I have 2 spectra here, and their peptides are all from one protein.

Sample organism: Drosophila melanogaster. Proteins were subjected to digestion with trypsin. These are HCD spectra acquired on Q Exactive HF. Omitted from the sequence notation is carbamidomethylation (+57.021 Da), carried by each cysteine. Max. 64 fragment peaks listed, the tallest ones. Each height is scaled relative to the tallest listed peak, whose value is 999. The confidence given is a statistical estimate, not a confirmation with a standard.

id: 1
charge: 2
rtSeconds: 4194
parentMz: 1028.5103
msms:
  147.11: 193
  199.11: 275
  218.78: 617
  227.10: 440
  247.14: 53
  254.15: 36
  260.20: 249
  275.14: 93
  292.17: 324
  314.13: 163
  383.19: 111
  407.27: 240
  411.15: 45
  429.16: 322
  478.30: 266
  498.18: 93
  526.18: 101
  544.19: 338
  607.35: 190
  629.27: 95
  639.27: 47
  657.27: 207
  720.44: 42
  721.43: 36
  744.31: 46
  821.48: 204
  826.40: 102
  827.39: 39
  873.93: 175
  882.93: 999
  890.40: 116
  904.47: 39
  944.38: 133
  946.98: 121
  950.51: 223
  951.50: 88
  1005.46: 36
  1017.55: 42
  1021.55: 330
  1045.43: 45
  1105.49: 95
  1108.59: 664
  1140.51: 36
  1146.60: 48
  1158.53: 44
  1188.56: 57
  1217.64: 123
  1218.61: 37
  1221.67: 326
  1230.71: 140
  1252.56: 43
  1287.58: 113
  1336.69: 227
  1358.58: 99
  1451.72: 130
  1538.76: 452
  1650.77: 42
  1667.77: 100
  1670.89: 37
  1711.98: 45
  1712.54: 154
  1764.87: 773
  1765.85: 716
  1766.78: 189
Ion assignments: {"y1": 147.11, "y2": 260.20, "y3": 407.27, "y4": 478.30, "y5": 607.35, "y6": 720.44, "y7": 821.48, "y8": 950.51, "y9": 1021.55, "y10": 1108.59, "y11": 1221.67, "y12": 1336.69, "y13": 1451.72, "y14": 1538.76, "y16": 1764.87, "y16²⁺": 882.93, "y17²⁺": 946.98, "b2": 292.17, "y15-NH3": 1650.77, "y16-H2O²⁺": 873.93, "b2-NH3": 275.14, "b16-NH3²⁺": 890.40, "internal-PE-CO": 199.11, "internal-PE": 227.10, "internal-PES": 314.13, "internal-PESD": 429.16, "internal-PESDD": 544.19, "internal-PESDDL": 657.27}
Candidate: YKPESDDLSAETIEAFLK, probability 0.99

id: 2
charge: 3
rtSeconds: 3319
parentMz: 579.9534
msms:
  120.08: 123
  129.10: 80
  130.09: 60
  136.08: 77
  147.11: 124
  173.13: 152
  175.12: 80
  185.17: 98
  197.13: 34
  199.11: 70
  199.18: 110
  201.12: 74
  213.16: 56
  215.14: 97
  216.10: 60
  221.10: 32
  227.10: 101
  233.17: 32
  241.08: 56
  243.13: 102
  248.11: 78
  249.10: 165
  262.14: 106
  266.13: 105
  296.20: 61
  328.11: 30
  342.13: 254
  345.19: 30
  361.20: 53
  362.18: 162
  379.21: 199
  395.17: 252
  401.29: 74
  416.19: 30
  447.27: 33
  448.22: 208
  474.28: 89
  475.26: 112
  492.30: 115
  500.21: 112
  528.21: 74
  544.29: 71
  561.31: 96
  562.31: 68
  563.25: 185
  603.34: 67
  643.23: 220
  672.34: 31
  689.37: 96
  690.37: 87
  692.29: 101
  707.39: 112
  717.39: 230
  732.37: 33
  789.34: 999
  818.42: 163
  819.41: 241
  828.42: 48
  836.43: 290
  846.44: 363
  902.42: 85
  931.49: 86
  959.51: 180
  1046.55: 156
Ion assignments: {"y1": 147.11, "y2": 262.14, "y3": 448.22, "y4": 563.25, "y5": 692.29, "y6": 789.34, "y6²⁺": 395.17, "y7": 902.42, "b2": 266.13, "b3": 379.21, "b4": 492.30, "b6": 707.39, "b7": 836.43, "b8²⁺": 475.26, "b9": 1046.55, "y1-H2O": 129.10, "y1-NH3": 130.09, "y3-NH3²⁺": 216.10, "b2-H2O": 248.11, "b2-NH3": 249.10, "b3-H2O": 361.20, "b3-NH3": 362.18, "b4-H2O": 474.28, "b5-H2O": 561.31, "b5-NH3": 562.31, "b6-H2O": 689.37, "b6-NH3": 690.37, "b6-H2O²⁺": 345.19, "b7-H2O": 818.42, "b7-NH3": 819.41, "b8-H2O": 931.49, "internal-PE-CO": 199.11, "internal-EL-CO": 215.14, "internal-PE": 227.10, "internal-EL": 243.13, "internal-PED": 342.13, "internal-PEDW": 528.21, "internal-PEDWD": 643.23}
Candidate: QHLLSQELPEDWDK, probability 0.99
Another precursor seems to contribute: LSIENSDLLR/2 at m/z 580.32, with y1 175.12, b2 201.12, y3 401.29, y5 603.34, y6 717.39, y7 846.44, y8 959.51

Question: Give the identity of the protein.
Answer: Protein disulfide-isomerase (Pdi, P54399).

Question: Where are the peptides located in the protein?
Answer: YKPESDDLSAETIEAFLK (327-344), QHLLSQELPEDWDK (353-366).

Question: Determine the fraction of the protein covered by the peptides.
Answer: Sequence coverage: 32/496 residues, 6%.